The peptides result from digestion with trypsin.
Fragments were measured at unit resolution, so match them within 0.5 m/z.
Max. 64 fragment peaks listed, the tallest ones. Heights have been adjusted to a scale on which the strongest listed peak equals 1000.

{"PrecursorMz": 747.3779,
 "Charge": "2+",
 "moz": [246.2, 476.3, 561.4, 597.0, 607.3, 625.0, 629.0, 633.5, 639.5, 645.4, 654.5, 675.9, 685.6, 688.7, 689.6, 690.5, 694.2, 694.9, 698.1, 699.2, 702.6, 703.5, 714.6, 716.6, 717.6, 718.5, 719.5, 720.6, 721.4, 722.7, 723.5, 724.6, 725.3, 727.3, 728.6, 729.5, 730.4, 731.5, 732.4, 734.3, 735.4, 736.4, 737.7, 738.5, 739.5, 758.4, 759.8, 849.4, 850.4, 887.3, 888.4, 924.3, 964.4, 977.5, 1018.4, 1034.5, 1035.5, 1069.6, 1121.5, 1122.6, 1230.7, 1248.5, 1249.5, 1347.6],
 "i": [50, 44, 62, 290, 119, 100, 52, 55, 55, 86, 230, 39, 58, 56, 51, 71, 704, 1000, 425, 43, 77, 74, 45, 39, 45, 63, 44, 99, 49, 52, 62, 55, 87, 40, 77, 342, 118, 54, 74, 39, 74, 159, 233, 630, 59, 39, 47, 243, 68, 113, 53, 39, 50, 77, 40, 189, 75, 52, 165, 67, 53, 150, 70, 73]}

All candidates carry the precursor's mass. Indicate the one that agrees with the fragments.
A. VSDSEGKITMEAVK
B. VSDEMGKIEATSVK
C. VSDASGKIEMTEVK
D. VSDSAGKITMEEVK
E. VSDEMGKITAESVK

Choice C, VSDASGKIEMTEVK.

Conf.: 99%
Fragment matches: 246.2 is y2, 476.3 is y4, 561.4 is y10^2, 597.0 is y11^2, 607.3 is y5, 625.0 is b12^2, 645.4 is b7 or y12-18^2, 654.5 is y12^2, 698.1 is y13^2, 736.4 is y6, 738.5 is precursor-18^2, 758.4 is b8, 849.4 is y7, 850.4 is y7 iso1, 887.3 is b9, 888.4 is b9 iso1, 977.5 is y8, 1018.4 is b10, 1034.5 is y9, 1035.5 is y9 iso1, 1121.5 is y10, 1122.6 is y10 iso1, 1248.5 is b12, 1249.5 is b12 iso1, 1347.6 is b13